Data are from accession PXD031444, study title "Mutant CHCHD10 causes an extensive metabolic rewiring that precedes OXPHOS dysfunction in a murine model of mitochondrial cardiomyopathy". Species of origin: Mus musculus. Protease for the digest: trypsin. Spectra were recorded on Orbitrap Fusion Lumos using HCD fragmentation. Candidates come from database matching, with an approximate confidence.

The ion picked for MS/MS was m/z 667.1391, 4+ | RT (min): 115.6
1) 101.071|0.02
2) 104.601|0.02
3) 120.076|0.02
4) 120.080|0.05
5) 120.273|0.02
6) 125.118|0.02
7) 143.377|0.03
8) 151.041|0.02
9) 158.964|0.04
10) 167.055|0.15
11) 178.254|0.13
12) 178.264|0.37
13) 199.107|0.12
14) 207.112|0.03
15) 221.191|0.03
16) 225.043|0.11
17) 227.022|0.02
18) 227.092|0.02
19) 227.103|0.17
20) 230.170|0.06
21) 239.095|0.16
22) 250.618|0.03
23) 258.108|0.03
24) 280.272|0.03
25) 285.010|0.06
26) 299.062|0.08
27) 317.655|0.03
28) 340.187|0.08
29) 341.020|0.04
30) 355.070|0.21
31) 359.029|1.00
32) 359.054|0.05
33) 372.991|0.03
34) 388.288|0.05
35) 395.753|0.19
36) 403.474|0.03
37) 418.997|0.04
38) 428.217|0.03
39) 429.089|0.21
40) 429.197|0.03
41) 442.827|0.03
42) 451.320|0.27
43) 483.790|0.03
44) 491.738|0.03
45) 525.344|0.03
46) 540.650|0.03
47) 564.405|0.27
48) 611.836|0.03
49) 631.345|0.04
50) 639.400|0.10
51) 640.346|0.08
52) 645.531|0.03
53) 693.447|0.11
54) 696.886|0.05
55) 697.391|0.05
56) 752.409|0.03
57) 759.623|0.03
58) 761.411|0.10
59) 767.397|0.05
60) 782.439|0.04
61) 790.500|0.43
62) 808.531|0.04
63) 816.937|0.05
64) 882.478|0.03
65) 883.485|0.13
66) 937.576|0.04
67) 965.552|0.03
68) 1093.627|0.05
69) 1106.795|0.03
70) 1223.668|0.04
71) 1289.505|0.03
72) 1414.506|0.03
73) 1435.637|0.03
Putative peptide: SFK(+304.21)DTPLEGLEQLLPELK(+304.21)
Chance of being right: 0.99
Mods: a TMTpro tag on K3 and a TMTpro tag on K18; Monoisotopic mass: 2664.5235 Da; Precursor mass error: +1.4 ppm; Explained intensity: 34%; Protein: Transmembrane protein 143 (Tmem143, Q8VD26); Organism: Mus musculus; Measured neutral mass: 2664.527 Da; Residues the ladder does not order: S1-D4, P6-L7, Q12-L14
Labelled peaks:
| m/z | ion |
|---|---|
| 790.500 | y4 |
| 564.405 | y2 |
| 451.320 | y1 |
| 395.753 | y4^2 |
| 883.485 | b5 |
| 693.447 | y3 |
| 761.411 | b11^2 |
| 340.187 | int(PLE) |
| 640.346 | b9^2 |
| 120.080 | imm(F) |
| 1093.627 | b7 |
| 697.391 | b10^2+i |
| 696.886 | b10^2 |
| 782.439 | b4 |
| 631.345 | b9-H2O^2 |
| 752.409 | b11-H2O^2 |
| 207.112 | a2 |
| 429.197 | int(EGLE) |
| 428.217 | int(GLEQ) |
| 611.836 | b8^2 |
| 101.071 | imm(Q) |